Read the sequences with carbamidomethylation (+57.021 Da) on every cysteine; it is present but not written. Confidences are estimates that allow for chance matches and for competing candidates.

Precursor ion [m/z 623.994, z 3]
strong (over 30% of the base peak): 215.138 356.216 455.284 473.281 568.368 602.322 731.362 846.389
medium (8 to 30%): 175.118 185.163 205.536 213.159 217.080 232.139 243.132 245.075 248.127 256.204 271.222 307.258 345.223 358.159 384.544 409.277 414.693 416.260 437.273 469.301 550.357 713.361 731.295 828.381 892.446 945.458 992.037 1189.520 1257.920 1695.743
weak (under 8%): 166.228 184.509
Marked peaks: 473.28 (y5); 846.39 (y8); 602.32 (y6); 731.36 (y7); 455.28 (b4); 356.22 (b3); 568.37 (b5); 215.14 (a2); 232.14 (y2); 345.22 (y3); 245.08 (DE internal); 217.08 (DE-CO internal); 243.13 (b2); 437.27 (b4-H2O); 416.26 (y4); 358.16 (IDE internal); 213.16 (LV internal); 1189.52 (y11); 828.38 (y8-H2O); 945.46 (y9); 550.36 (b5-H2O); 414.69 (y8-H2O^2); 185.16 (LV-CO internal); 175.12 (y1)
Peptide matches:
1. EILVIIDEVDEEGAIGR | 99%
PTMs: none; Matched intensity: 81%; Bonds covered: 14 of 16; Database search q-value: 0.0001

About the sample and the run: Peptides were produced with trypsin as the protease. How were the spectra acquired? On Orbitrap Fusion Lumos, using HCD.